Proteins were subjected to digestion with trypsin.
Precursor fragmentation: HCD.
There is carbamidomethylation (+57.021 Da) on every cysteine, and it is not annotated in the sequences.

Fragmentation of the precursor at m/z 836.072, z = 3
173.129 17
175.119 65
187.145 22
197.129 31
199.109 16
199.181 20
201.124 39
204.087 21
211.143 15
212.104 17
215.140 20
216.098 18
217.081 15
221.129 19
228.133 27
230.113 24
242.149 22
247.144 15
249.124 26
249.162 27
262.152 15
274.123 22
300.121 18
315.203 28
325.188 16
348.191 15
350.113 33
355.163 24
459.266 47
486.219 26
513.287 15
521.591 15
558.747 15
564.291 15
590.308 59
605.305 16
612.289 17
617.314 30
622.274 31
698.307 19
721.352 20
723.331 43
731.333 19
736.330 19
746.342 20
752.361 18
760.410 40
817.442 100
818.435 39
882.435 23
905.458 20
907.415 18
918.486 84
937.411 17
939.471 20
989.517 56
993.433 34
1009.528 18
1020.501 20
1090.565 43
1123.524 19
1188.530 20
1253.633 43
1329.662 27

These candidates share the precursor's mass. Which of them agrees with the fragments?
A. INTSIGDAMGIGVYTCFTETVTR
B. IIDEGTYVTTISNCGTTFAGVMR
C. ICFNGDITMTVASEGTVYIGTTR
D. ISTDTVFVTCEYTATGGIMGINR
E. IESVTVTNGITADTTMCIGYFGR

D: ISTDTVFVTCEYTATGGIMGINR.

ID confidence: 0.99
Assignments:
175.12,y1
459.27,y4
590.31,y5
760.41,y7
817.44,y8
918.49,y9
989.52,y10
1090.57,y11
1253.63,y12
201.12,b2
617.31,b6
1188.53,y22-NH3(2+)
173.13,a2
212.10,int ATG-H2O
216.10,int TGG
228.13,int GGI
230.11,int ATG
348.19,int TVF